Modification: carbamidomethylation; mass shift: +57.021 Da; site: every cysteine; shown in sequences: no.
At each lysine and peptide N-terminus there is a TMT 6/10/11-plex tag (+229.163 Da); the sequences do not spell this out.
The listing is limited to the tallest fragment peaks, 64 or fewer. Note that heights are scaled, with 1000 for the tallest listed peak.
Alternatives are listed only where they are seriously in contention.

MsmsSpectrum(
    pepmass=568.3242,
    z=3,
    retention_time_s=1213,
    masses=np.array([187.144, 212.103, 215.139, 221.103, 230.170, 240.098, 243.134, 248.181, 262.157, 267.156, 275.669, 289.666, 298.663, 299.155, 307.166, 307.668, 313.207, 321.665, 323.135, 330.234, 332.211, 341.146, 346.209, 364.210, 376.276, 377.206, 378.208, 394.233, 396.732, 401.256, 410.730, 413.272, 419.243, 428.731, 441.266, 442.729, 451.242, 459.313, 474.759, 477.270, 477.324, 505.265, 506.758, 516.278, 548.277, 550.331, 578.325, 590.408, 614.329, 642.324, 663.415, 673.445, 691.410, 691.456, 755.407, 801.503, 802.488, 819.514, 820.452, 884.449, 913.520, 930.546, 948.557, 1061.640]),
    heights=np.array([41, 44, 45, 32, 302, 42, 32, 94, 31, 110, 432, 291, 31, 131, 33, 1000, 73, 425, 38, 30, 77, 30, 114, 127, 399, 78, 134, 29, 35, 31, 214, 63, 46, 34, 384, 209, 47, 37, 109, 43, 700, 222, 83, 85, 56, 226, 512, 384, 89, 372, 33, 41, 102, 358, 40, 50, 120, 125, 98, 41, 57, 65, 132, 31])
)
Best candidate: M[Oxidation]QHLEQTLTK, 99%
Theoretical neutral mass: 1701.9489 Da
Error: +1.1 ppm
Intensity explained: 61%
Precursor neutral mass: 1701.951 Da
Ion assignments: y2 = 477.324 | b3-CH4SO = 578.325 | b3++ = 321.665 | y1 = 376.276 | y3 = 590.408 | b2-CH4SO = 441.266 | b3 = 642.324 | y4 = 691.456 | intact tag = 230.170 | b2 = 505.265 | b5++ = 442.729 | b4++ = 378.208 | y6 = 948.557 | y5 = 819.514 | y5-NH3 = 802.488 | b4-CH4SO = 691.410 | b5-CH4SO = 820.452 | a3 = 614.329 | b6++ = 506.758 | b1 = 377.206 | y6-H2O = 930.546 | b7-H2O++ = 548.277 | y5-H2O = 801.503 | int TL = 215.139 | a2 = 477.270 | b5 = 884.449 | int TL-CO = 187.144 | y4-H2O = 673.445 | b4 = 755.407 | y2-H2O = 459.313 | int LE = 243.134 | y5-H2O++ = 401.256 | y7 = 1061.640

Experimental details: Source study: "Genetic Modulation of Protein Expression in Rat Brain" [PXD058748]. The material is from Rattus norvegicus. Recorded for this sample: material: whole brain. The peptides come from proteins digested with trypsin. Peptides were fragmented with HCD and the spectra were recorded on Orbitrap Fusion.